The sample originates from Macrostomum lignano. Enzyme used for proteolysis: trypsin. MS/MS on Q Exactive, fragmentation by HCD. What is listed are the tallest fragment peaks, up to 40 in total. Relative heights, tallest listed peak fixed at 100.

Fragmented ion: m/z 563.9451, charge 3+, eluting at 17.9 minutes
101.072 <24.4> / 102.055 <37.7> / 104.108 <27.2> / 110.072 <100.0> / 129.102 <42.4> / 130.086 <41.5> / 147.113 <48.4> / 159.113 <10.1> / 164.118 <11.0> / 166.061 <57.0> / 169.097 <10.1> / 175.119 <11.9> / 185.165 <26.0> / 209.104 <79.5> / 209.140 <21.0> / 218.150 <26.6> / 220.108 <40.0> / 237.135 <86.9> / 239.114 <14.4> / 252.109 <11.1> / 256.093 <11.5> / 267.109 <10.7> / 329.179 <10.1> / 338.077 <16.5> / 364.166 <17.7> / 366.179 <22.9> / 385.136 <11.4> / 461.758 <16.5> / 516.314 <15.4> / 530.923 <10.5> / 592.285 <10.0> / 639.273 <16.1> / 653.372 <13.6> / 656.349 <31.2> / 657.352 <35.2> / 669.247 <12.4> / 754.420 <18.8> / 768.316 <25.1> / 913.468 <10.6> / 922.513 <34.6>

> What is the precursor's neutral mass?
1688.813 Da, calculated as (m/z − 1.00728) × 3.

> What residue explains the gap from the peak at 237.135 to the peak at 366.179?
It works out to 129.044, which fits glutamate (E) (residue mass 129.043).

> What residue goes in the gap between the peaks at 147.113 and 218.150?
The spacing comes out at 71.037. That corresponds to alanine (A), residue mass 71.037.

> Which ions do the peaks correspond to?
147.11 y1; 218.15 y2; 516.31 y5; 653.37 y6; 754.42 y7; 922.51 y9; 461.76 y9++; 530.92 y15+++; 237.14 b2; 366.18 b3; 639.27 b6; 768.32 b7; 129.10 y1-H2O; 130.09 y1-NH3; 209.14 a2; 169.10 int. PA; 239.11 int. TH; 252.11 int. HN; 267.11 int. HE; 592.29 int. PATHNA; 102.06 Imm-E; 110.07 Imm-H

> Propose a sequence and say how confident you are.
VHEGSEEPATHNALAK (99%)